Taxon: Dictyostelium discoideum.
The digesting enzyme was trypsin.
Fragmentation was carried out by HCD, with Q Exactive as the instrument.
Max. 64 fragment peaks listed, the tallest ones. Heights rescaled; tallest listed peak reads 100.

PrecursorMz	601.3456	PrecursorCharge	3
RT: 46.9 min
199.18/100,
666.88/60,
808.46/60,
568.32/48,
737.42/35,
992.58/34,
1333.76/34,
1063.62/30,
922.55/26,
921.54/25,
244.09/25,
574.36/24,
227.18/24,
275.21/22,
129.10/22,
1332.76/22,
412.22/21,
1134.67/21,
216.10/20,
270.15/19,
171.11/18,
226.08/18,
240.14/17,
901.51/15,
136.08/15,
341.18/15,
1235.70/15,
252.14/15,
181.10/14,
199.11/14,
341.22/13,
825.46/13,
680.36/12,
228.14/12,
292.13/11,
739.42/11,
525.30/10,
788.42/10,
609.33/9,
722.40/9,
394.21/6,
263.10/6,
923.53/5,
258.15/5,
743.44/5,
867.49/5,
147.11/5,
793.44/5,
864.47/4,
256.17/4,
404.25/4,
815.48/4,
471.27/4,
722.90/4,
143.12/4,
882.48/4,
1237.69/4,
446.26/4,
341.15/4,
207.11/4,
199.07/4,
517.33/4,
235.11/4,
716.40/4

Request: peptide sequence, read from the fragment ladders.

With m/z 601.3456 and charge 3+, the precursor has a neutral mass of 1801.015 Da.

In the y series, reading runs from the C-terminus and begins at water plus a proton (19.018):
y1 147.11: +128.09 = K
y2 275.21: +128.10 = K
y3 404.25: +129.04 = E
y4 517.33: +113.08 = L/I
y5 574.36: +57.03 = G
y6 737.42: +163.06 = Y
y7 808.46: +71.04 = A
y8 921.54: +113.08 = L/I
y9 992.58: +71.04 = A
y10 1063.62: +71.04 = A
y12 1235.70: +172.08 = a gap that fits A + T (order open)
y13 1332.76: +97.06 = P
Going from the last y ion to the whole peptide (MH+): 469.26 = an open gap

b series, N-terminal end first, starting from the mass of a proton (1.007):
b2 227.18: +226.17 = perhaps L/I + L/I
b3 341.22: +114.04 = N

From b 341.22, y 1332.76 and the neutral mass: 129.05 = E

What the steps support is <gap 226.17>NEP<gap 172.08>AALAYGLEKK; they leave the rest open. Mass does not tell L from I, so L stands for either.

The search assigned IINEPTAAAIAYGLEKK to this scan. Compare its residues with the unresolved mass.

226.17 Da is II, whose residues add up to 226.168.
172.08 Da is TA, whose residues add up to 172.085.
The whole peptide comes to 1800.999 Da, against 1801.015 measured.

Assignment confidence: confident, 99%
Fragment ions: y1-H2O = 129.10, imm. Y = 136.08, internal-GL-CO = 143.12, y1 = 147.11, internal-GL = 171.11, internal-PT-H2O = 181.10, internal-PT = 199.11, a2 = 199.18, internal-AY-CO = 207.11, internal-NE-CO = 216.10, internal-NE-H2O = 226.08, b2 = 227.18, internal-IN = 228.14, internal-AY = 235.11, internal-EK-H2O = 240.14, internal-NE = 244.09, internal-PTA-H2O = 252.14, internal-AAI = 256.17, internal-EK = 258.15, internal-PTA = 270.15, y2 = 275.21, internal-AYG = 292.13, internal-NEP = 341.15, internal-PTAA = 341.18, b3 = 341.22, y3 = 404.25, internal-PTAAA = 412.22, y4 = 517.33, internal-PTAAAI = 525.30, y5 = 574.36, y13²⁺ = 666.88, y14-H2O²⁺ = 722.40, y14-NH3²⁺ = 722.90, y6 = 737.42, y15²⁺ = 788.42, y7 = 808.46, prec²⁺ = 901.51, y8 = 921.54, y8 13C = 922.55, y9 = 992.58, y10 = 1063.62, y12 = 1235.70, y13 = 1332.76, y13 13C = 1333.76